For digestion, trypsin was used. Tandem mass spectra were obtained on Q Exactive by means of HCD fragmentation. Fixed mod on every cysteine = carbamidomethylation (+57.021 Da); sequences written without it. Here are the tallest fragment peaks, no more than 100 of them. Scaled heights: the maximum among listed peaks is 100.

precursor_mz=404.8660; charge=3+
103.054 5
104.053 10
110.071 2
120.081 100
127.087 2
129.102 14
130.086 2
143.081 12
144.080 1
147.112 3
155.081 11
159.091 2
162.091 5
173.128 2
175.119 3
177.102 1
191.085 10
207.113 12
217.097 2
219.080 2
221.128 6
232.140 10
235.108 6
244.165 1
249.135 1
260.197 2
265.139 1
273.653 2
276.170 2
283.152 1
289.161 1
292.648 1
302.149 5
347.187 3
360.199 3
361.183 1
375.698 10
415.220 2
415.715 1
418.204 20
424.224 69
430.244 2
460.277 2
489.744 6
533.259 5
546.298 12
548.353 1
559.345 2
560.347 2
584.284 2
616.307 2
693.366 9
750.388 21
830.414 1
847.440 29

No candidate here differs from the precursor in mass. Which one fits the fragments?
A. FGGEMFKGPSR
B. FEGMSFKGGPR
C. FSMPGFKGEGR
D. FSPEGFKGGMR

Answer: C
Matched b and y ions: 2 for A, 2 for B, 15 for C and 4 for D.

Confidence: confident
Fragment annotation:
| m/z | ion |
|---|---|
| 120.081 | imm. F |
| 424.224 | y8²⁺ |
| 847.440 | y8 |
| 750.388 | y7 |
| 418.204 | y4 |
| 546.298 | y5 |
| 207.113 | a2 |
| 155.081 | int(PG) |
| 104.053 | imm. M |
| 232.140 | y2 |
| 191.085 | int(SM-CO) |
| 375.698 | y7²⁺ |
| 693.366 | y6 |
| 235.108 | b2 |
| 489.744 | y9²⁺ |
| 302.149 | int(PGF) |
| 533.259 | y10²⁺ |
| 347.187 | y6²⁺ |
| 175.119 | y1 |
| 430.244 | int(PGFK) |
| 273.653 | y5²⁺ |
| 276.170 | int(FK) |
| 219.080 | int(SM) |
| 217.097 | b2-H2O |
| 127.087 | int(PG-CO) |
| 616.307 | int(PGFKGE) |
| 415.220 | y8-H2O²⁺ |
| 283.152 | y8³⁺ |
| 415.715 | y8-NH3²⁺ |
| 265.139 | y5-NH3²⁺ |
| 830.414 | y8-NH3 |
| 361.183 | y3 |